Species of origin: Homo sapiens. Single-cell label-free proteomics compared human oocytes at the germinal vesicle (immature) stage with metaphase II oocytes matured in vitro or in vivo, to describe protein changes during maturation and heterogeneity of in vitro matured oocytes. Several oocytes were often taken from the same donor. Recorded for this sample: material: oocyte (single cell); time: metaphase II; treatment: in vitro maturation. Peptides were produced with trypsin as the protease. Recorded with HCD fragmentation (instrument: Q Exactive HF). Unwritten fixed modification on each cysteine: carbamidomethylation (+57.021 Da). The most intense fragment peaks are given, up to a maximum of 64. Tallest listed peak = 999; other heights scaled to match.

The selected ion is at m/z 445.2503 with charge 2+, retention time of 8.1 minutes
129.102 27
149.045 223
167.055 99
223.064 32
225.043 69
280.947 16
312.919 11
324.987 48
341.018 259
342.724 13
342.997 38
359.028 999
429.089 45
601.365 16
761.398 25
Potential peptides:
1. KCLEIAR | 90%
Monoisotopic mass: 888.4851 Da
Precursor error: +1.0 ppm
Cleavages seen: 2 of 6
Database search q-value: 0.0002
Source protein: ATPase family AAA domain-containing protein 3C (ATAD3C, Q5T2N8)
Protein positions: 339-345
Measured neutral mass: 888.486 Da
Order not fixed by the main ion series: L3-R7
Fragment annotation:
* 761.398 = y6
* 601.365 = y5